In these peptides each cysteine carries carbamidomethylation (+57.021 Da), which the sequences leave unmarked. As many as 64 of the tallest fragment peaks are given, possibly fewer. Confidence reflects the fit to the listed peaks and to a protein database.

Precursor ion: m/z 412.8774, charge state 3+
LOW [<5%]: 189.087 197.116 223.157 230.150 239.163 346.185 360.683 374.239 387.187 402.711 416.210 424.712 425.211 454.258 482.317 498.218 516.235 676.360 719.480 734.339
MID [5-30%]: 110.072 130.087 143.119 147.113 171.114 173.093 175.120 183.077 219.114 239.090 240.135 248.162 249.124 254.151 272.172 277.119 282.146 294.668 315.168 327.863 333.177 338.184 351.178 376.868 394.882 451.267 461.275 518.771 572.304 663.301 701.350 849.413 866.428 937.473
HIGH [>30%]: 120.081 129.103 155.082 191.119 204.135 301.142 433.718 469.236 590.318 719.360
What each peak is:
mz,ion
120.081,imm. F
129.103,y1-H2O
130.087,y1-NH3
143.119,int. AV-CO
147.113,y1
171.114,int. AV
173.093,a2
183.077,b2-H2O
191.119,int. AF-CO
204.135,y2
219.114,int. AF
249.124,int. FE-CO
277.119,int. FE
282.146,b3-H2O
315.168,y3-H2O
333.177,y3
346.185,y9³⁺
351.178,y6-H2O²⁺
387.187,int. EEK
424.712,y7-H2O²⁺
433.718,y7²⁺
461.275,y4
469.236,y8²⁺
516.235,int. EEKE
518.771,y9²⁺
572.304,y5-H2O
590.318,y5
701.350,y6-H2O
719.360,y6
866.428,y7
937.473,y8
Candidate sequences:
* EAVAFEEKEGK: 99%
Modifications: none
Mass error: +5.6 ppm
Bonds covered: 9 of 10
Protein: Tyrosine 3-monooxygenase (TH, P07101)
Measured neutral mass: 1235.610 Da

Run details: The sample material stems from Homo sapiens. Fragmentation technique: HCD.